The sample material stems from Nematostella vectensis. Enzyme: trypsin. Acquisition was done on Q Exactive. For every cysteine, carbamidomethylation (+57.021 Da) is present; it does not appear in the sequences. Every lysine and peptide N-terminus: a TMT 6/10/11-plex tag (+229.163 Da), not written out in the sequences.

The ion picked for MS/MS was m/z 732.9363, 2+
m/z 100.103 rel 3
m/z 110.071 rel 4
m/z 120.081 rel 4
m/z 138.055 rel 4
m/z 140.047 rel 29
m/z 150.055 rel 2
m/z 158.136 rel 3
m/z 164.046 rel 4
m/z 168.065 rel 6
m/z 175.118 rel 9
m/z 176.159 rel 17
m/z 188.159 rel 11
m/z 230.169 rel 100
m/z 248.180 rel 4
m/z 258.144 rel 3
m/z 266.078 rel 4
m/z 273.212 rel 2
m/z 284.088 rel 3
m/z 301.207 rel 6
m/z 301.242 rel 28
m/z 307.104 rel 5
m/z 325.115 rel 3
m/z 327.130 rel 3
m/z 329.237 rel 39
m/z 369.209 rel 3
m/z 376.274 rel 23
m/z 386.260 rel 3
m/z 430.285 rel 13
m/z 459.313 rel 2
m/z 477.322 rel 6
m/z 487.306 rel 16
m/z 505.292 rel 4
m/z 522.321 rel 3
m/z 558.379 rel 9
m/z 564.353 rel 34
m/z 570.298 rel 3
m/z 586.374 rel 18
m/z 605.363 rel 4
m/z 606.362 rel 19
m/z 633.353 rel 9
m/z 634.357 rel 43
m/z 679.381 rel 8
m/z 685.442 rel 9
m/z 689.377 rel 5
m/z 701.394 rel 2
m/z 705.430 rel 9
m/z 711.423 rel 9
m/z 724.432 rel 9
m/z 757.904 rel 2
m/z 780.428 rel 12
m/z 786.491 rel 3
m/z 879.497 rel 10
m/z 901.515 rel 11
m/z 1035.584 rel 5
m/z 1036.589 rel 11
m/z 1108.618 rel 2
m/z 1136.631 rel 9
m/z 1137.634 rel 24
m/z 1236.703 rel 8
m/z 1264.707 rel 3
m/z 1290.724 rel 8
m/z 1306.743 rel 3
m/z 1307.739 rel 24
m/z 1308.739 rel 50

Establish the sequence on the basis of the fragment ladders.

At charge 2+, a precursor m/z of 732.9363 gives a neutral mass of 1463.858 Da.

The y ladder begins at 19.018 (water plus a proton) and is read from the C-terminus:
y1 376.274: +357.256 = K(+229.16)
y2 477.322: +101.048 = T
y3 564.353: +87.031 = S
y4 679.381: +115.028 = D
y5 780.428: +101.047 = T
y6 879.497: +99.069 = V
y 1035.584: +156.087 = possibly R, or G + V (order not shown)
y 1136.631: +101.047 = T
Going from the last y ion to the whole peptide (MH+): 328.23 = V with the terminal +229.16

b ions: N-terminus first, starting mass one proton (1.007):
b1 329.237: +328.230 = V with the terminal +229.16
b2 430.285: +101.048 = T
b3 487.306: +57.021 = G
b4 586.374: +99.068 = V
b5 685.442: +99.068 = V
b6 786.491: +101.049 = T
b7 901.515: +115.024 = D
Step from the final b ion to the whole peptide (MH+ - H2O): 545.34 = a gap, left open

The matching sequence is VTGVVTDSTK, which has a calculated mass of 1463.860 Da.

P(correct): 0.99
Fragment ions: tag ion 230.169 | internal TGV 258.144 | a1 301.242 | b1 329.237 | y1 376.274 | b2 430.285 | a3 459.313 | y2 477.322 | b3 487.306 | a4 558.379 | y3 564.353 | b4 586.374 | y4 679.381 | b5 685.442 | y5 780.428 | b6 786.491 | y6 879.497 | b7 901.515 | y8 1035.584 | y9 1136.631